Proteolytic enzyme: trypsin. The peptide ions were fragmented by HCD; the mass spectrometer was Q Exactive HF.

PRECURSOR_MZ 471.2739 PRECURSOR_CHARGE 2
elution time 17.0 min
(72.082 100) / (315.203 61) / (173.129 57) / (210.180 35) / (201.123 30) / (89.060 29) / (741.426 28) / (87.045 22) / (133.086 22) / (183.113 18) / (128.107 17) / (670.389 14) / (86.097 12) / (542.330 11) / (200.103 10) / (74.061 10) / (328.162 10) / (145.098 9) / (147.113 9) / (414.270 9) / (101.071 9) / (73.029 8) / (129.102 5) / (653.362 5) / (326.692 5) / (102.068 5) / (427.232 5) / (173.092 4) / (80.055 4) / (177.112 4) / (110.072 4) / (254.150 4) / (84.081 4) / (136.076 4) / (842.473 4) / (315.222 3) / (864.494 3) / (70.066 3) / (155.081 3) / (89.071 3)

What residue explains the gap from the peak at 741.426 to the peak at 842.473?
They sit 101.047 apart, and that matches threonine (T) (residue mass 101.048).

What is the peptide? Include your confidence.
VTAQQVPAK
Match confidence: very high
Alternative assignments: none found

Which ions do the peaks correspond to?
- 72.082: Imm-V
- 315.203: y3
- 173.129: a2
- 201.123: b2
- 741.426: y7
- 183.113: b2-H2O
- 670.389: y6
- 542.330: y5
- 200.103: int AQ
- 74.061: Imm-T
- 328.162: int AQQ
- 145.098: int TA-CO
- 147.113: y1
- 414.270: y4
- 101.071: Imm-Q
- 129.102: y1-H2O
- 653.362: y6-NH3
- 427.232: int AQQV
- 173.092: int TA
- 254.150: b3-H2O
- 84.081: Imm-K-NH3
- 842.473: y8
- 70.066: Imm-P
- 155.081: int TA-H2O

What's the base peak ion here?
It is Imm-V at m/z 72.082: the immonium ion of valine.

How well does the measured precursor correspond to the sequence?
With a calculated m/z of 471.2744, the error comes to -1.0 ppm.

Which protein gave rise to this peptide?
DNA-binding protein (H16_B1248, Q0K1T6), residues 106 to 114.